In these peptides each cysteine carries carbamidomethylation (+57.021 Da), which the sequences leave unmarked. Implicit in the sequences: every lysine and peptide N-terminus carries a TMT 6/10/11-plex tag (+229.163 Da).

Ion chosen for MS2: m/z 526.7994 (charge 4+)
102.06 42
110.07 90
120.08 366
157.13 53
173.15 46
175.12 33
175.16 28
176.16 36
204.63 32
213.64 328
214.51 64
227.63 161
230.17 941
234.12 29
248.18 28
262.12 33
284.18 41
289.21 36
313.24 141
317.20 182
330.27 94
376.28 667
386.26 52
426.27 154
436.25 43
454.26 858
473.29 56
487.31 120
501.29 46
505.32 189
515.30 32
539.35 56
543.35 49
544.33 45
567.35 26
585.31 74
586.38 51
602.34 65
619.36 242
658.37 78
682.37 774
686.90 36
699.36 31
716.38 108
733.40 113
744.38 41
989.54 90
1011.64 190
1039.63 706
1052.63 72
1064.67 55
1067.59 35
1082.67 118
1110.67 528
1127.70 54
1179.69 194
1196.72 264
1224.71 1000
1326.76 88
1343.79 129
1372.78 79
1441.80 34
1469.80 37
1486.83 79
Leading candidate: SHIDKANFNNEK
Estimated confidence: 0.99
Molecular formula: C84[13C]12H153N22[15N]3O27
Calculated monoisotopic mass: 2103.1681 Da
Precursor error: +0.2 ppm
Bonds covered: 11 of 11
Precursor neutral mass: 2103.168 Da
Order not shown by the fragments: none
Fragment matches:
* 1224.71 = b7
* 230.17 = whole tag
* 454.26 = b2
* 682.37 = b4
* 1039.63 = b5
* 376.28 = y1
* 1110.67 = b6
* 120.08 = Imm-F
* 1196.72 = a7
* 619.36 = y3
* 1011.64 = a5
* 505.32 = y2
* 317.20 = b1
* 227.63 = b2²⁺
* 426.27 = a2
* 487.31 = y2-H2O
* 1082.67 = a6
* 733.40 = y4
* 716.38 = y4-NH3
* 110.07 = Imm-H
* 658.37 = int DKAN
* 602.34 = y3-NH3
* 473.29 = int DK
* 539.35 = a3
* 586.38 = int IDK
* 543.35 = int KAN
* 544.33 = int DKA
* 436.25 = b2-H2O
* 102.06 = Imm-E
* 284.18 = b3²⁺
* 289.21 = a1
* 262.12 = int NF
* 234.12 = int NF-CO
* 567.35 = b3

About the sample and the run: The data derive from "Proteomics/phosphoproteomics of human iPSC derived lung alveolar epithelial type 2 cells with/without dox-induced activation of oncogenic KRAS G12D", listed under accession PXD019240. In terms of species, the sample is from Homo sapiens. Sample conditions: strain: iPSC line with NKX2-1 GFP and SFTPC tdTomato reporters; material: iPSC-derived alveolar epithelial type 2 cells; genotype: doxycycline-inducible KRAS G12D in AAVS1; extract: whole proteome; tmt mix: doxycycline vs vehicle. The digesting enzyme was trypsin. Data were collected on Q Exactive HF-X. The peak lists were processed by MaxQuant, which moves fragments of known charge to their 1+ m/z.